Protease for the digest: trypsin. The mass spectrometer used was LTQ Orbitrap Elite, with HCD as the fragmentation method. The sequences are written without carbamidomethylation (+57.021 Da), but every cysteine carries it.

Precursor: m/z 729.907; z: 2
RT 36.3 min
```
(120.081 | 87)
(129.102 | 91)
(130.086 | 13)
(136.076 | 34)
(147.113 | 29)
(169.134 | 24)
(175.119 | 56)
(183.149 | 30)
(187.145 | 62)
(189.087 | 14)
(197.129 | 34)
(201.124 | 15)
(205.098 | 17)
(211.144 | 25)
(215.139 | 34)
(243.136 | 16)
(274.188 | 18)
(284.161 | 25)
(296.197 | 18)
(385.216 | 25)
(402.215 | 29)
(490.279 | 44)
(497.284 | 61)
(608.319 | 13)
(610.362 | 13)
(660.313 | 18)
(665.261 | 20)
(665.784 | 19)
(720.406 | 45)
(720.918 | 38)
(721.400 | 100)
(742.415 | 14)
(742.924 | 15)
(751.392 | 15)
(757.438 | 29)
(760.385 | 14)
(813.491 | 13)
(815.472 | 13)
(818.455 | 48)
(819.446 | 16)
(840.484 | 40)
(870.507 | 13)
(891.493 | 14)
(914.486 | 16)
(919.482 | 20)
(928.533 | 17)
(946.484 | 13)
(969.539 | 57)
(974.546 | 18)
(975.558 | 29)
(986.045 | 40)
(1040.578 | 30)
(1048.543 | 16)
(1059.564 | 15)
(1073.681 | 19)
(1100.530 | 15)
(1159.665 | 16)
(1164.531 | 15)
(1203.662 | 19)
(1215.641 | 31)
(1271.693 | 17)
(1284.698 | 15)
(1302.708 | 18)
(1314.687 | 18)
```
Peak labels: 175.119 -> y1; 490.279 -> y4; 1302.708 -> y12; 385.216 -> b3; 969.539 -> b9; 1040.578 -> b10; 1284.698 -> b12; 402.215 -> y3-NH3; 721.400 -> prec-NH3^2; 120.081 -> Imm-F
Candidate sequences:
- RVELAITGQ(deam)APFR [highly likely, 95%]
PTMs: deamidation on Q9 | Monoisotopic mass: 1457.7991 Da | Intensity explained: 26% | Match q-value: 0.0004 | Stretches of unproven order: V2-E3, L4-Q9, P11-F12